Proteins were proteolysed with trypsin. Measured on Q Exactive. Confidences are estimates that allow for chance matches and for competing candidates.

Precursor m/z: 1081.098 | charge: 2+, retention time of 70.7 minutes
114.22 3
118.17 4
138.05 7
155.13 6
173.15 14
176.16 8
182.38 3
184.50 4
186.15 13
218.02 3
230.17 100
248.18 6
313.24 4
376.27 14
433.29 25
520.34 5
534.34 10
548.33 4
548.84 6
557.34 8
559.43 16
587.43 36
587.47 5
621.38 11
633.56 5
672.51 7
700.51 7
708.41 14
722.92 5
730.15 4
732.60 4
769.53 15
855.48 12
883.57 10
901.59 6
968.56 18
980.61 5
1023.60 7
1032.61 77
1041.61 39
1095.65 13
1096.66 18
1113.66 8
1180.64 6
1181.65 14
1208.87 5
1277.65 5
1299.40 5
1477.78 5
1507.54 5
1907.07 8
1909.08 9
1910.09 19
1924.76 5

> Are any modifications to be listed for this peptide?
Yes, specifically a TMT 6/10/11-plex tag on the N-terminus, a TMT 6/10/11-plex tag on K1, phosphorylation on S3 and a TMT 6/10/11-plex tag on K13.

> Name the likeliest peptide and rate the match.
1. [TMT6plex]-K[TMT6plex]LS[Phospho]NPDIFSSTGK[TMT6plex], probability 99%

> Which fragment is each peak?
tag ion 230.17; y1 376.27; y2 433.29; y3 534.34; b6-H3PO4++ 548.33; a1 559.43; b1 587.43; y4 621.38; a2 672.51; b2 700.51; y5 708.41; b3-H3PO4 769.53; y6 855.48; b4-H3PO4 883.57; y7 968.56; b6-H3PO4 1095.65; y9 1180.64; y10-NH3 1277.65

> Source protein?
Microtubule-associated serine/threonine-protein kinase 2 (MAST2, Q6P0Q8), residues 72 to 84.

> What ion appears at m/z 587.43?
m/z 587.43 represents b1, namely the first residue (K), charge 1+.

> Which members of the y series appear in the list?
y1, y2, y3, y4, y5, y6, y7 and y9.

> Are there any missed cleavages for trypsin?
Count: 1. Location: after K1.